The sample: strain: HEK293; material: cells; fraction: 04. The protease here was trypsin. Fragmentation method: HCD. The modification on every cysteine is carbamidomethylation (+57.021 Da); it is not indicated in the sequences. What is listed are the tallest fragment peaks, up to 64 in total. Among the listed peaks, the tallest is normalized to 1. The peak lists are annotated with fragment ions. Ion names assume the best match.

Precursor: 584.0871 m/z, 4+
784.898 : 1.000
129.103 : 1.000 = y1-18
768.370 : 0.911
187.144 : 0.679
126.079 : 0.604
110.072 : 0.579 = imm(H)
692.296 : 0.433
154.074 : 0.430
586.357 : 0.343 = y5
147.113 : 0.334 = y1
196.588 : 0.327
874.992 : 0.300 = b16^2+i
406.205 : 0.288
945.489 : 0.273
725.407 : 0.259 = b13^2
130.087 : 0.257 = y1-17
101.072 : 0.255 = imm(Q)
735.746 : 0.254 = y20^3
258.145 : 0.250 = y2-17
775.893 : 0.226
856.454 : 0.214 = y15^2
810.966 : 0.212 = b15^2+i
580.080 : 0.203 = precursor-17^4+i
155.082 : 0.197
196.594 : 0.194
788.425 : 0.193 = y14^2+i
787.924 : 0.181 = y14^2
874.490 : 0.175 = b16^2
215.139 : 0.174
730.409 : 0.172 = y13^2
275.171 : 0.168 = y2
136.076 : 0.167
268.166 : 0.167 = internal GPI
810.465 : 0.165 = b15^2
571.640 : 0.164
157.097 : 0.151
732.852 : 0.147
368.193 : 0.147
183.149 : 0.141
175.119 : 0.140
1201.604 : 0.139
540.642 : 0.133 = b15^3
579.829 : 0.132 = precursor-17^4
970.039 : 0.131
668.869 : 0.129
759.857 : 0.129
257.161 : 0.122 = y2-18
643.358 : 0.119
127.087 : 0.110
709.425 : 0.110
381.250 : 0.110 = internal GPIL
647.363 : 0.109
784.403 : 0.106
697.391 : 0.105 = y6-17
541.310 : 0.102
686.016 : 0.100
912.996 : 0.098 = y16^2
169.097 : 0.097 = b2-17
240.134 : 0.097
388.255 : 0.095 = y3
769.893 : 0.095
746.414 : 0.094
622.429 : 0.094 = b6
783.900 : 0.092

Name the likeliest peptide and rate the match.
KGPILLHDNARPHVAQPTLQK (near certain)

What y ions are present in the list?
y1, y2, y3, y5, y13, y14, y15, y16 and y20.

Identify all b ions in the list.
b6, b13, b15 and b16.

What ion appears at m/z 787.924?
The peak at m/z 787.924 is assigned to y14^2, which represents the last 14 residues (DNARPHVAQPTLQK), charge 2+.

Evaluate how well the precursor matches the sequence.
m/z (calc) = 584.0855; error = +2.8 ppm.